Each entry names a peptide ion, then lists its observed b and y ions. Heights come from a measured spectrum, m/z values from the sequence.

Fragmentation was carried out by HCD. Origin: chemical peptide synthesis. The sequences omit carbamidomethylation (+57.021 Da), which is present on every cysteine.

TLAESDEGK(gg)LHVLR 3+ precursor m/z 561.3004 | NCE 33
175.119 17 = y1+
215.139 52 = b2+
262.669 1 = y4++
286.176 9 = b3+
288.203 20 = y2+
387.271 22 = y3+
415.219 2 = b4+
440.280 4 = y6++
468.791 12 = y7++
524.330 45 = y4+
533.312 19 = y8++
590.825 16 = y9++
634.341 63 = y10++
637.414 34 = y5+
698.863 29 = y11++
734.381 100 = y12++
790.923 3 = y13++
879.552 7 = y6+
936.574 24 = y7+
1065.616 8 = y8+
1267.675 10 = y10+

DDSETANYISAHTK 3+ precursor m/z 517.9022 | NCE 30
147.113 33 = y1+
231.061 49 = b2+
248.160 13 = y2+
272.148 4 = y5++
318.093 6 = b3+
328.690 3 = y6++
385.219 16 = y3+
410.222 4 = y7++
456.257 11 = y4+
467.243 10 = y8++
502.762 8 = y9++
543.289 100 = y5+
548.183 3 = b5+
553.285 35 = y10++
617.807 7 = y11++
656.373 48 = y6+
661.323 23 = y12++
733.263 3 = b7+
819.436 19 = y7+
896.327 4 = b8+
933.479 17 = y8+
1004.516 8 = y9+
1105.564 5 = y10+

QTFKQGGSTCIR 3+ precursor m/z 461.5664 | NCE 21
175.119 13 = y1+
224.620 12 = y3++
230.114 8 = b2+
275.144 36 = y4++
288.203 23 = y2+
318.660 6 = y5++
377.182 5 = b3+
439.711 22 = y8++
448.234 94 = y3+
503.759 58 = y9++
505.277 6 = b4+
549.281 76 = y4+
577.293 100 = y10++
627.817 67 = y11++
636.313 44 = y5+
693.335 28 = y6+
750.356 40 = y7+
878.415 15 = y8+

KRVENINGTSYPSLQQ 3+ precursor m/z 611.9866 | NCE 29
147.076 100 = y1+
275.135 13 = y2+
550.296 7 = b10++
572.304 6 = y5+
631.828 19 = b11++
680.354 5 = b12++
723.870 24 = b13++
780.412 14 = b14++
844.442 21 = b15++
853.429 10 = y15++
1099.585 3 = b10+
1262.649 11 = b11+

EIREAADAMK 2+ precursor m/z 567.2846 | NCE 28
147.113 65 = y1+
278.153 24 = y2+
349.190 57 = y3+
393.193 7 = b7++
399.235 3 = b3+
428.712 5 = b8++
446.221 3 = y8++
464.217 3 = y4+
502.763 82 = y9++
528.278 1 = b4+
535.254 3 = y5+
599.315 3 = b5+
606.292 4 = y6+
670.352 5 = b6+
735.334 5 = y7+
785.379 100 = b7+
856.416 83 = b8+
987.456 83 = b9+

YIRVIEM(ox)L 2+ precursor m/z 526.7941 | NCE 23
132.102 31 = y1+
277.155 14 = b2+
279.137 46 = y2+
387.729 17 = b6++
408.180 15 = y3+
433.256 11 = b3+
461.247 100 = b7++
521.264 3 = y4+
532.324 10 = b4+
620.332 4 = y5+
645.408 51 = b5+
774.451 87 = b6+
776.433 40 = y6+
889.518 3 = y7+
921.486 66 = b7+

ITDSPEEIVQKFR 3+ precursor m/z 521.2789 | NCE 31
175.119 5 = y1+
215.139 18 = b2+
322.187 8 = y2+
417.198 1 = b4+
450.282 8 = y3+
460.272 4 = y7++
524.793 5 = y8++
573.319 100 = y9++
578.341 17 = y4+
616.835 60 = y10++
674.349 53 = y11++
677.409 27 = y5+
724.873 65 = y12++
772.336 2 = b7+
790.493 16 = y6+
919.536 17 = y7+
1048.579 10 = y8+
1145.631 11 = y9+
1232.663 2 = y10+

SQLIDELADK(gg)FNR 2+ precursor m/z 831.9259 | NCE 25
175.119 9 = y1+
216.098 72 = b2+
289.162 13 = y2+
329.182 87 = b3+
436.230 16 = y3+
442.266 24 = b4+
557.293 11 = b5+
611.297 6 = y9++
667.839 12 = y10++
678.368 22 = y4+
686.336 19 = b6+
724.381 41 = y11++
788.410 3 = y12++
793.395 41 = y5+
799.420 14 = b7+
864.432 72 = y6+
870.457 8 = b8+
977.516 38 = y7+
985.484 5 = b9+
1106.559 27 = y8+
1221.586 100 = y9+
1227.622 5 = b10+
1334.670 43 = y10+
1374.690 4 = b11+
1447.754 22 = y11+
1488.733 3 = b12+